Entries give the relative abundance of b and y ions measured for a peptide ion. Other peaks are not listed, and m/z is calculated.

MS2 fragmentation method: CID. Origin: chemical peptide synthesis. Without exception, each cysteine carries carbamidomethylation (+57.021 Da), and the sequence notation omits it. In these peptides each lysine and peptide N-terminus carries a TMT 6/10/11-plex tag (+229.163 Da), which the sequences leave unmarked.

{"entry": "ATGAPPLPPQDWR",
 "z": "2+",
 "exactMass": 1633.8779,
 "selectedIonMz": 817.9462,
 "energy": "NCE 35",
 "ms2": [[301.207, 120, "b1"], [361.198, 820, "y2"], [402.255, 110, "b2"], [459.276, 430, "b3"], [476.225, 20, "y3"], [504.767, 10, "y8++"], [530.314, 1000, "b4"], [553.293, 60, "y9++"], [588.812, 30, "y10++"], [604.284, 10, "y4"], [627.366, 70, "b5"], [701.337, 50, "y5"], [724.419, 50, "b6"], [798.389, 530, "y6"], [837.503, 470, "b7"], [911.473, 70, "y7"], [934.556, 10, "b8"], [1008.526, 120, "y8"], [1105.579, 920, "y9"], [1159.667, 30, "b10"], [1176.616, 50, "y10"], [1233.637, 100, "y11"], [1274.694, 530, "b11"], [1334.685, 90, "y12"], [1460.774, 40, "b12"]]}

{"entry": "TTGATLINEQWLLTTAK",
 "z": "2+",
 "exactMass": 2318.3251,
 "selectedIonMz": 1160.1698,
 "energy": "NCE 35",
 "ms2": [[376.276, 674, "y1"], [432.266, 109, "b2"], [447.313, 348, "y2"], [489.287, 239, "b3"], [548.361, 348, "y3"], [560.324, 435, "b4"], [649.408, 630, "y4"], [661.372, 478, "b5"], [716.904, 87, "y10++"], [762.492, 674, "y5"], [773.446, 65, "y11++"], [774.456, 891, "b6"], [829.988, 65, "y12++"], [875.576, 543, "y6"], [887.540, 761, "b7"], [916.030, 65, "y14++"], [944.541, 65, "y15++"], [995.065, 130, "y16++"], [1001.583, 478, "b8"], [1061.656, 783, "y7"], [1130.625, 696, "b9"], [1189.714, 478, "y8"], [1258.684, 478, "b10"], [1318.757, 391, "y9"], [1432.800, 1000, "y10"], [1444.763, 457, "b11"], [1545.884, 500, "y11"], [1557.847, 370, "b12"], [1658.968, 283, "y12"], [1670.932, 326, "b13"], [1760.016, 239, "y13"], [1771.979, 174, "b14"], [1831.053, 152, "y14"], [1873.027, 87, "b15"], [1888.074, 109, "y15"], [1944.064, 239, "b16"], [1989.122, 87, "y16"]]}

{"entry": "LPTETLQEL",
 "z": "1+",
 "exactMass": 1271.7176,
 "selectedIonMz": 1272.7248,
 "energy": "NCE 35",
 "ms2": [[541.355, 50, "b3"], [670.397, 350, "b4"], [771.445, 320, "b5"], [884.529, 400, "b6"], [930.478, 400, "y8"], [1012.588, 660, "b7"], [1141.630, 1000, "b8"]]}

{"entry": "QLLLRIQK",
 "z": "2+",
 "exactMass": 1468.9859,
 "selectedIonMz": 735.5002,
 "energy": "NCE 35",
 "ms2": [[358.229, 565, "b1"], [376.276, 543, "y1"], [427.295, 109, "b5++"], [443.805, 130, "y5++"], [471.313, 500, "b2"], [483.837, 43, "b6++"], [500.347, 65, "y6++"], [504.334, 370, "y2"], [547.866, 391, "b7++"], [556.889, 1000, "y7++"], [584.397, 543, "b3"], [617.418, 565, "y3"], [697.481, 522, "b4"], [773.519, 370, "y4"], [853.582, 370, "b5"], [886.604, 435, "y5"], [966.666, 152, "b6"], [999.688, 478, "y6"], [1094.725, 500, "b7"], [1112.772, 1000, "y7"]]}

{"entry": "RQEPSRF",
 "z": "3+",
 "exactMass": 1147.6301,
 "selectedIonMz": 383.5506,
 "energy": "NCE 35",
 "ms2": [[166.086, 118, "y1"], [193.639, 59, "b1++"], [253.640, 118, "y4++"], [257.669, 118, "b2++"], [318.161, 118, "y5++"], [322.187, 1000, "y2"], [370.716, 59, "b4++"], [409.219, 59, "y3"], [414.232, 118, "b5++"], [492.283, 118, "b6++"], [506.272, 706, "y4"]]}

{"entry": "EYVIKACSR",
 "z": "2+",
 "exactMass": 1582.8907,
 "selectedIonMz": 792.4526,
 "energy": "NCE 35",
 "ms2": [[262.151, 92, "y2"], [359.213, 563, "b1"], [422.182, 172, "y3"], [425.742, 46, "y5++"], [482.284, 57, "y6++"], [493.219, 310, "y4"], [522.276, 575, "b2"], [531.818, 92, "y7++"], [546.347, 126, "b5++"], [581.865, 69, "b6++"], [613.350, 1000, "y8++"], [621.345, 954, "b3"], [661.881, 264, "b7++"], [705.397, 552, "b8++"], [734.429, 483, "b4"], [850.477, 471, "y5"], [963.561, 678, "y6"], [1062.629, 425, "y7"], [1091.687, 241, "b5"], [1162.724, 103, "b6"], [1225.693, 736, "y8"], [1322.754, 103, "b7"], [1409.786, 391, "b8"]]}

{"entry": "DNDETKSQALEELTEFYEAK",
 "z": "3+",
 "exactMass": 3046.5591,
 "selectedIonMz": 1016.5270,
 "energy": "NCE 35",
 "ms2": [[345.197, 70, "b1"], [376.276, 170, "y1"], [447.313, 200, "y2"], [459.240, 20, "b2"], [508.269, 10, "y6++"], [558.792, 40, "y7++"], [574.267, 300, "b3"], [576.355, 190, "y3"], [581.311, 90, "b6++"], [615.334, 20, "y8++"], [624.827, 70, "b7++"], [679.856, 30, "y9++"], [688.857, 270, "b8++"], [703.310, 120, "b4"], [724.375, 330, "b9++"], [739.419, 390, "y4"], [744.377, 20, "y10++"], [780.917, 330, "b10++"], [800.919, 20, "y11++"], [804.357, 30, "b5"], [836.438, 50, "y12++"], [845.438, 610, "b11++"], [886.487, 440, "y5"], [900.467, 70, "y13++"], [909.960, 1000, "b12++"], [943.983, 90, "y14++"], [966.502, 760, "b13++"], [1081.547, 590, "b15++"], [1116.578, 360, "y7"], [1122.612, 40, "y15++"], [1155.081, 480, "b16++"], [1161.615, 40, "b6"], [1229.661, 220, "y8"], [1236.613, 250, "b17++"], [1237.657, 380, "y17++"], [1248.647, 30, "b7"], [1295.170, 30, "y18++"], [1301.134, 250, "b18++"], [1336.653, 180, "b19++"], [1352.192, 90, "y19++"], [1358.704, 100, "y9"], [1376.706, 30, "b8"], [1447.743, 170, "b9"], [1487.747, 60, "y10"], [1560.827, 10, "b10"], [1600.831, 40, "y11"], [1671.868, 30, "y12"], [1689.870, 60, "b11"], [1886.958, 10, "y14"]]}

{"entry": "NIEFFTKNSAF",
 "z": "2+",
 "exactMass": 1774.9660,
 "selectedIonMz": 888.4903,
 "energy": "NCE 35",
 "ms2": [[344.213, 310, "b1"], [457.297, 260, "b2"], [586.340, 620, "b3"], [660.345, 20, "y9++"], [669.895, 460, "b7++"], [716.887, 10, "y10++"], [726.916, 490, "b8++"], [733.408, 390, "b4"], [770.432, 780, "b9++"], [795.456, 220, "y5"], [805.951, 1000, "b10++"], [880.477, 200, "b5"], [896.504, 250, "y6"], [981.524, 150, "b6"], [1043.572, 390, "y7"], [1190.641, 620, "y8"], [1319.683, 470, "y9"], [1338.782, 30, "b7"], [1432.767, 210, "y10"], [1452.825, 20, "b8"]]}

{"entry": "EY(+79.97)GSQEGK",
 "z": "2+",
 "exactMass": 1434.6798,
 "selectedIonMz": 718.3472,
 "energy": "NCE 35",
 "ms2": [[345.703, 20, "y4++"], [359.213, 430, "b1"], [376.276, 380, "y1"], [389.219, 20, "y5++"], [417.730, 10, "y6++"], [433.297, 1000, "y2"], [562.340, 360, "y3"], [602.242, 240, "b2"], [659.264, 360, "b3"], [690.398, 370, "y4"], [746.296, 90, "b4"], [777.430, 130, "y5"], [834.452, 240, "y6"], [874.355, 180, "b5"], [1003.397, 840, "b6"], [1060.419, 180, "b7"], [1077.482, 310, "y7"]]}

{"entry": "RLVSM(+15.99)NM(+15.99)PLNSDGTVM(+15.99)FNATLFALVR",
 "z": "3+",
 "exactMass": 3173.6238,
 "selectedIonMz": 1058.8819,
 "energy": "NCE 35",
 "ms2": [[598.424, 167, "b3"], [718.461, 167, "y6"], [778.419, 833, "y14++"], [810.408, 833, "b12++"], [819.509, 333, "y7"], [889.442, 500, "b14++"], [890.546, 333, "y8"], [938.977, 667, "b15++"], [993.012, 167, "y18++"], [1004.589, 1000, "y9"], [1012.494, 333, "b16++"], [1041.538, 500, "y19++"], [1086.028, 167, "b17++"], [1093.570, 167, "b7"], [1143.050, 167, "b18++"], [1151.657, 500, "y10"], [1285.634, 167, "b21++"], [1298.693, 500, "y11"], [1395.187, 167, "y25++"], [1397.761, 167, "y12"], [1500.763, 333, "b25++"], [1555.830, 833, "y14"]]}

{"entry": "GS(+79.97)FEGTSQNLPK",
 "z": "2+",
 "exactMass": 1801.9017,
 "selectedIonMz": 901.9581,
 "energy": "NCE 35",
 "ms2": [[287.192, 20, "b1"], [376.276, 370, "y1"], [454.190, 40, "b2"], [458.277, 40, "y6++"], [473.328, 1000, "y2"], [586.413, 110, "y3"], [601.258, 70, "b3"], [601.833, 50, "y9++"], [675.367, 20, "y10++"], [700.456, 140, "y4"], [730.301, 180, "b4"], [758.866, 30, "y11++"], [787.323, 100, "b5"], [828.514, 110, "y5"], [888.370, 20, "b6"], [915.546, 120, "y6"], [1016.594, 40, "y7"], [1073.615, 280, "y8"], [1103.461, 20, "b8"], [1202.658, 90, "y9"], [1217.504, 80, "b9"], [1330.588, 340, "b10"], [1349.726, 170, "y10"], [1427.641, 90, "b11"], [1516.725, 10, "y11"]]}

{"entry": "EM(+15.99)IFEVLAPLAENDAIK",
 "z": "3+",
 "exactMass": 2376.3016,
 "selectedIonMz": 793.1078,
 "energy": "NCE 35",
 "ms2": [[359.213, 11, "b1"], [376.276, 979, "y1"], [489.360, 379, "y2"], [495.277, 21, "y7++"], [506.248, 53, "b2"], [551.819, 21, "y8++"], [560.397, 168, "y3"], [600.345, 400, "y9++"], [619.332, 84, "b3"], [635.864, 137, "y10++"], [675.424, 126, "y4"], [692.406, 32, "y11++"], [741.940, 63, "y12++"], [766.401, 74, "b4"], [806.461, 21, "y13++"], [879.996, 21, "y14++"], [895.443, 221, "b5"], [918.509, 200, "y6"], [936.538, 53, "y15++"], [989.547, 116, "y7"], [994.512, 379, "b6"], [1010.055, 21, "y16++"], [1102.631, 42, "y8"], [1107.596, 253, "b7"], [1178.633, 1000, "b8"], [1199.683, 326, "y9"], [1270.720, 32, "y10"], [1388.770, 32, "b10"], [1459.807, 32, "b11"]]}

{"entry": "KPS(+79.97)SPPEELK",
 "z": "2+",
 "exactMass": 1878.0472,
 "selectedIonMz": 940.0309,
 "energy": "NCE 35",
 "ms2": [[376.276, 80, "y1"], [489.360, 100, "y2"], [587.428, 1000, "b1"], [618.402, 100, "y3"], [646.820, 10, "y9++"], [684.481, 10, "b2"], [747.445, 30, "y4"], [752.397, 110, "b9++"], [844.498, 100, "y5"], [851.479, 30, "b3"], [941.551, 40, "y6"], [1028.583, 250, "y7"], [1035.564, 10, "b5"], [1195.581, 320, "y8"], [1261.659, 40, "b7"], [1292.634, 310, "y9"], [1390.702, 30, "b8"], [1503.786, 30, "b9"]]}